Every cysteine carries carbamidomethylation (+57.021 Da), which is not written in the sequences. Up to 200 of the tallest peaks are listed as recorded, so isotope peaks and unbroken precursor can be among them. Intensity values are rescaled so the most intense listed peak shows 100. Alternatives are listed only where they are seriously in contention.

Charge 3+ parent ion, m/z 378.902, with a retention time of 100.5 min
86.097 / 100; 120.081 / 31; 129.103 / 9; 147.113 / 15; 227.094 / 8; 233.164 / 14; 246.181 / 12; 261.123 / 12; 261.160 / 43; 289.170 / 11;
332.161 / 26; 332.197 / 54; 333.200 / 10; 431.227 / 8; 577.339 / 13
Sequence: FLALLPYAVK - 0.99
Modified residues: none; Calculated monoisotopic mass: 1133.6849 Da; Matched intensity: 98%; From protein: Small ribosomal subunit protein bS18 (rpsR, A1B0F7); Residues: 66-75; Organism: Paracoccus denitrificans
Marked peaks: {"86.097": "L/I immonium", "120.081": "F immonium", "129.103": "y1-H2O", "147.113": "y1", "233.164": "a2", "246.181": "y2", "261.123": "int. PY", "261.160": "b2", "289.170": "y5(2+)", "332.161": "int. PYA", "332.197": "b3", "333.200": "b3+i", "431.227": "int. PYAV", "577.339": "y5"}

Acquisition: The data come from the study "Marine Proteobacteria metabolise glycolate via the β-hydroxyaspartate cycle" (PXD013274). organism=Paracoccus denitrificans PD1222. Mid-exponential cells in minimal medium with succinate or glycolate; SDS lysis with heat and sonication, TCEP reduction, iodoacetamide alkylation, SP3 cleanup, trypsin digestion, C18 desalting; LC-MS/MS on Q Exactive. Sample conditions: strain: PD1222; material: cells; time: mid-exponential phase; extract: SDS lysate, tryptic peptides (SP3). Digest: trypsin. For these measurements the instrument was Q Exactive.